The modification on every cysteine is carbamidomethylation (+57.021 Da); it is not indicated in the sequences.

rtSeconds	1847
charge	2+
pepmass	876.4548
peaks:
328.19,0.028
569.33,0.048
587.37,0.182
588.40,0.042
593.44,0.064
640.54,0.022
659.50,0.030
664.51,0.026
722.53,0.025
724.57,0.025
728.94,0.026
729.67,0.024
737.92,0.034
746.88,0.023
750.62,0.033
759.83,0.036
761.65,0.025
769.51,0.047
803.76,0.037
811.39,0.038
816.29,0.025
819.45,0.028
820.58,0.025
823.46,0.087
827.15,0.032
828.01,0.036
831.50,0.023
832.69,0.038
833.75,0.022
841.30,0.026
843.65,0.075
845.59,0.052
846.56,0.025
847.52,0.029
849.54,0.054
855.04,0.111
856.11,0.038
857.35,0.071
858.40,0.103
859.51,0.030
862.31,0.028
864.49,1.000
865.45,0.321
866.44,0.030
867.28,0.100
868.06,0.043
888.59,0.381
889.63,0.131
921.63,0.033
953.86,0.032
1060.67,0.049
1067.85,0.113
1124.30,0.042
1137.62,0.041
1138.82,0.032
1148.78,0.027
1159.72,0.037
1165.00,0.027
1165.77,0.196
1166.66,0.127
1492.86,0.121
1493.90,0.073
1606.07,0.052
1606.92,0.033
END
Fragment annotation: 587.37 (y5); 831.50 (y7); 888.59 (y8); 1060.67 (y10); 1159.72 (y11); 593.44 (b5); 864.49 (b8); 921.63 (b9); 1165.77 (b11); 1492.86 (b14); 847.52 (b8-NH3); 1148.78 (b11-NH3); 664.51 (a6); 867.28 (precursor-H2O^2); 588.40 (y5 isotope); 865.45 (b8 isotope); 889.63 (y8 isotope); 1166.66 (b11 isotope); 1493.90 (b14 isotope)
Top hit: AYTTRVGDGPFPTELK, 0.99
Molecular formula: C79H122N20O25
Monoisotopic mass: 1750.8890 Da
Error: +3.5 ppm
Bonds covered: 6 of 15
Taxon: Bacillus subtilis

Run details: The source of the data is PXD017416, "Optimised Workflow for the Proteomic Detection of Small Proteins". Origin (species): Bacillus subtilis subsp. subtilis str. 168. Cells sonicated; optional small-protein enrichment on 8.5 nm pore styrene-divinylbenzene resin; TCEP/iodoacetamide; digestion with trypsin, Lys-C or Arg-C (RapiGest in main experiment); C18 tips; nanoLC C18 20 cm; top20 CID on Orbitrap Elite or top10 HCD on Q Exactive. Recorded for this sample: strain: 168 trp+; material: cells (intracellular proteins); extract: Lys-C digest; method: LTQ Orbitrap Elite, CID. The protease used was trypsin. Tandem mass spectra were obtained by CID. Fragments were measured at unit resolution, so match them within 0.5 m/z.